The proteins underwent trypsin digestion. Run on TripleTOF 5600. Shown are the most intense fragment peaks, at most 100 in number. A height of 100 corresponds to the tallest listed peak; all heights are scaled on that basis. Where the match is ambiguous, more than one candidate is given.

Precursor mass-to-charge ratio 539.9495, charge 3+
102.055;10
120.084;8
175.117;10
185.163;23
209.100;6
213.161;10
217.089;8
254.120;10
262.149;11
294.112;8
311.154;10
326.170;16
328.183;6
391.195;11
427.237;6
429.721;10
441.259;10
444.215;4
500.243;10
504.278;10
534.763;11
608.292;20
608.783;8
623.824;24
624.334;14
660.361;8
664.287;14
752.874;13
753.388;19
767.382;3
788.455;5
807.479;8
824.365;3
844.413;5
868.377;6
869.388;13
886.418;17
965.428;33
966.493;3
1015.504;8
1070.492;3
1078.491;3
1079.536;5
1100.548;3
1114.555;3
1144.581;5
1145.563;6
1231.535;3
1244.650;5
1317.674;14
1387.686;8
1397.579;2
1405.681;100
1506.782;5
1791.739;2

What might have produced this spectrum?
IVGNRLPGFSADESR
Conf.: 0.99

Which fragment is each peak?
102.055	immonium E
175.117	y1+
185.163	a2+
213.161	b2+
262.149	y2+
391.195	y3+
427.237	VGNR internal
441.259	GNRL internal
664.287	y6+
752.874	y14++
807.479	b8+
868.377	y8+
965.428	y9+
1387.686	y13-H2O+
1405.681	y13+

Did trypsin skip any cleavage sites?
Missed sites: 1, after R5.